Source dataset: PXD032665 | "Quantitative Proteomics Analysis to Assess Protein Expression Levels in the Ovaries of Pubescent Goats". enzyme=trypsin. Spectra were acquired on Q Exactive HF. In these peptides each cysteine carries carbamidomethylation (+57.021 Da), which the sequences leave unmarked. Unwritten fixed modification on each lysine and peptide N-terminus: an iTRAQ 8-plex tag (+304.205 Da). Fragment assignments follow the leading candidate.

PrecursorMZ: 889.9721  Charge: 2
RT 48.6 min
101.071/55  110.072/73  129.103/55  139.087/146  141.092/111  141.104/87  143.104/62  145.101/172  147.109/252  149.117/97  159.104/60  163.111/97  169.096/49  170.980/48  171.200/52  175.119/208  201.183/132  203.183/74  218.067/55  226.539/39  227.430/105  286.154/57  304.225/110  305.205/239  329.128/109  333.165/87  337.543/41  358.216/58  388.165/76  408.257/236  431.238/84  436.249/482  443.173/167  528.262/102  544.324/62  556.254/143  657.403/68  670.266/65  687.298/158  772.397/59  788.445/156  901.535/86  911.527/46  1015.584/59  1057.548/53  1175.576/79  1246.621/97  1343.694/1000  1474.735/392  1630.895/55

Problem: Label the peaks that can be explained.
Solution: y1 +R 175.119, y4 +GAQ 431.238, y5 +L 544.324, y6 +L 657.403, y7 +M 788.445, y8 +I 901.535, y9 +N 1015.584, y11 +AC 1246.621, y12 +P 1343.694, b1 +M 436.249, y2-NH3 286.154, a1 408.257, int. PA-CO 141.104, int. PA 169.096, int. PAC 329.128, int. IML 358.216, int. CNI 388.165, int. PACN 443.173, int. PACNI 556.254, int. PACNIM 687.298, imm(Q) 101.071

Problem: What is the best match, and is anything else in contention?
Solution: MPACNIMLLGAQR 0.99

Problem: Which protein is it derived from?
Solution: U4/U6 small nuclear ribonucleoprotein Prp31 (A0A8C2S3Z8), residues 346 to 358; number of other genes with the same peptide: 2.

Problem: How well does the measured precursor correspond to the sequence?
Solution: Error in ppm: -0.7 (calculated m/z 889.9727).

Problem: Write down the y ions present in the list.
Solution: y1, y4, y5, y6, y7, y8, y9, y11 and y12.

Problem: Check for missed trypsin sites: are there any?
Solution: No site was missed.